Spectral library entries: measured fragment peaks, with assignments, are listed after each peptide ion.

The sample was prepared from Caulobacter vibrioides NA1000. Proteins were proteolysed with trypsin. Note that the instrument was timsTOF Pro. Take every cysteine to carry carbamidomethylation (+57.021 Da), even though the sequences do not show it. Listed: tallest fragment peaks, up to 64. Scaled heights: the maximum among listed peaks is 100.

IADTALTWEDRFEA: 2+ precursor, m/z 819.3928
249.120 9
270.109 26
277.143 8
286.175 15 internal TAL
288.114 12
288.124 11
300.153 20 b3
311.174 8
341.148 26
341.182 8
357.217 8
359.159 16 internal ADTA
374.208 7
381.248 13
400.269 7
401.205 49 b4
403.206 8
444.250 11
445.192 8
447.262 9
454.229 40 b5-H2O
466.238 8
472.241 82 b5
484.237 15
522.271 41 y4
551.795 7
556.284 15
557.328 9 a6
567.311 17 b6-H2O
573.291 11
585.323 45 b6
618.289 8
637.323 15
668.361 41 b7-H2O
673.803 9
686.372 33 b7
718.833 11 y12-NH3^2
719.358 9
741.353 14
745.854 9
760.352 8
766.343 69 y6
768.337 14
775.872 8
810.385 11 prec-H2O^2
854.436 19 b8-H2O
864.386 8
872.446 9 b8
919.458 9
952.412 99 y7
964.404 17
1035.431 12
1053.457 43 y8
1053.473 100
1060.434 7
1077.497 9
1129.511 9
1148.542 10 y9-H2O
1166.548 80 y9
1238.588 17
1273.598 52
1530.718 22 b13-H2O
1637.776 54 prec
1639.807 27
Confidence in the match: very high

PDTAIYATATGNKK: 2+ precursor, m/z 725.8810
213.087 7 b2
226.116 2
235.108 2 internal YA
286.168 2
288.119 2 internal DTA
295.139 2
296.124 6 b3-H2O
311.135 2
313.138 2
314.125 8
314.134 15 b3
339.164 5
341.142 8
357.176 4 a4
367.159 15 b4-H2O
384.184 1
385.170 43 b4
389.187 2
401.217 2 internal TGNK
403.207 2
419.223 3
446.278 4
470.259 20 a5
480.242 5 b5-H2O
480.254 4
498.255 25 b5
502.273 1
520.244 2
547.318 11 y5
548.240 2
555.297 2
573.293 1
601.326 3 y6-NH3
618.356 10 y6
619.839 4 y12^2
633.311 2
633.327 4 a6
634.328 5
643.315 4
661.314 15 b6
702.376 3 y7-NH3
702.398 1
704.361 3 a7
714.339 5 b7-H2O
716.883 3
717.376 6
717.874 9
719.401 29 y7
719.424 3
732.355 4 b7
772.439 2
773.408 2 y8-NH3
790.441 33 y8
935.477 6
953.478 2
953.503 55 y9
1066.584 26 y10
1137.630 7 y11
1220.682 1
1238.675 11 y12
1353.717 3
1355.620 2
1414.735 3
1450.753 100 prec
Confidence in the match: very high

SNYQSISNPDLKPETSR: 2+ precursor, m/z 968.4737
365.146 1 b3
493.203 2 b4
562.225 1 b5-H2O
580.240 1 b5
589.295 7 y5
657.288 1
675.310 2 b6-H2O
717.388 2 y6
830.475 2 y7
876.376 1 b8-H2O
1042.552 2 y9
1043.560 2 y9 isotope
1243.625 2 y11
1734.866 1 y15
1917.919 3
1935.939 100 prec
Confidence in the match: very high

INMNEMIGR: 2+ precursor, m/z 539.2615
216.098 5
226.085 11
228.132 10 b2
232.140 8 y2
246.085 8
249.125 6
267.135 6
300.132 9
311.141 6
328.199 7 y3-NH3
345.227 25 y3
359.175 8 b3
389.448 5
400.253 5
411.166 15
413.149 5
425.719 5
438.239 5
455.114 8
456.709 6
460.728 6
473.124 7
473.232 5
474.660 5
474.718 5
475.709 5
476.265 48 y4
483.732 6
492.222 5
499.270 8
500.283 6
505.688 7
508.248 5
513.754 5
521.213 8
522.239 7
522.936 6
531.748 5
577.300 6
580.409 6
587.291 10 y5-H2O
602.264 7 b5
605.305 54 y5
642.226 6
661.336 5
685.290 8
702.328 23 y6-NH3
717.400 18
719.350 100 y6
778.349 8
832.371 18 y7-H2O
850.386 91 y7
850.416 14
860.380 11
864.465 6
865.449 9
910.375 8
930.380 8
947.404 19 y8-NH3
949.413 8
964.434 70 y8
975.405 28
979.485 10
1076.438 10
Confidence in the match: very high

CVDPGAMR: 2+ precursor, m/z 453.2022
215.088 3
217.079 1
221.092 2
225.122 1
226.102 2
232.109 4 a2
243.080 4
260.106 3 b2
262.158 2
266.134 2 y5^2
267.143 2
271.172 2
304.125 1
306.155 1 y2
317.155 3
357.121 1 b3-H2O
360.168 1 y3-NH3
369.198 2
375.137 3 b3
403.180 2
409.205 1
410.706 2
419.199 2
423.725 3
434.217 9 y4
437.205 3
442.293 1
444.196 2 prec-H2O^2
444.228 2
473.191 2
489.240 2
500.250 2
513.255 2
514.229 3
514.249 5 y5-NH3
521.246 2
531.270 100 y5
533.256 5
535.270 2
543.250 1
576.197 2
612.248 2
613.255 2
628.281 5 y6-H2O
633.303 1
636.307 2
642.265 2
645.355 1
646.299 10 y6
648.285 2
656.286 2
693.323 2
699.278 2
703.396 1
735.382 8
737.384 2
745.367 3 y7
755.347 1
762.388 2
763.391 3
765.364 1
789.425 2
806.415 19
870.460 4
Confidence in the match: very high